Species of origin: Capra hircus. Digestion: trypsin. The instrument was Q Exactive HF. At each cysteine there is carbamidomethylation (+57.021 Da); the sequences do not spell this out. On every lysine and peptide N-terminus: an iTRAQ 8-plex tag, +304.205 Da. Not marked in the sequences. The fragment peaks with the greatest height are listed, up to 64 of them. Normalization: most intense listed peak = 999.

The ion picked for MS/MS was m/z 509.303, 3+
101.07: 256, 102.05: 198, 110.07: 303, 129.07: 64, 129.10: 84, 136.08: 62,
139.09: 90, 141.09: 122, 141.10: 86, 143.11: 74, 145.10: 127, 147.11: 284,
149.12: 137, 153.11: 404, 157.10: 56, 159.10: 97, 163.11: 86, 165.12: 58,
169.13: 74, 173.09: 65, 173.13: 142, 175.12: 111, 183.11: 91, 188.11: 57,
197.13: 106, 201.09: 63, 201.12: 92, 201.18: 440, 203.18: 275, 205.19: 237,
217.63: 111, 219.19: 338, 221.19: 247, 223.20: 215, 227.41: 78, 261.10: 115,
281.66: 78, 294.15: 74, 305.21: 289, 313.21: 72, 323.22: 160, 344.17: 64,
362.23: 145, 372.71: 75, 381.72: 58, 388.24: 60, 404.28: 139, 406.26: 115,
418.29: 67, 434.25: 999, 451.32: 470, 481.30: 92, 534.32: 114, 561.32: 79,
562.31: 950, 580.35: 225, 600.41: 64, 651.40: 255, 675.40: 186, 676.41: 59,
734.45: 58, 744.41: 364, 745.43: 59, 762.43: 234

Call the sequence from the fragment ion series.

The precursor ion at m/z 509.303 carries charge 3+, so its neutral mass is 1524.887 Da.

The y series is read from the C-terminus and starts from water plus a proton (19.018):
y1 451.32: +432.30 = K(+304.21)
y2 580.35: +129.03 = E
y3 651.40: +71.05 = A
Step from the final y ion to the whole peptide (MH+): 874.49 = an unread stretch

From a start of one proton (1.007), the b ions read from the N-terminal end:
b1 434.25: +433.24 = E with the terminal +304.21
b2 562.31: +128.06 = Q
b3 675.40: +113.09 = L/I
b4 762.43: +87.03 = S

Given the precursor mass, the b ion at 762.43 and the y ion at 651.40 break bonds that are 113.07 apart: L/I

For the matched peptide, EQISLAEK, the calculated mass is 1524.897 Da. Note that the steps do not separate L from I.

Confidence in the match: 0.99
Fragment annotation: 101.07 Imm-Q, 102.05 Imm-E, 305.21 whole tag, 406.26 a1, 434.25 b1, 451.32 y1, 534.32 a2, 562.31 b2, 580.35 y2, 651.40 y3, 675.40 b3, 744.41 b4-H2O, 762.43 b4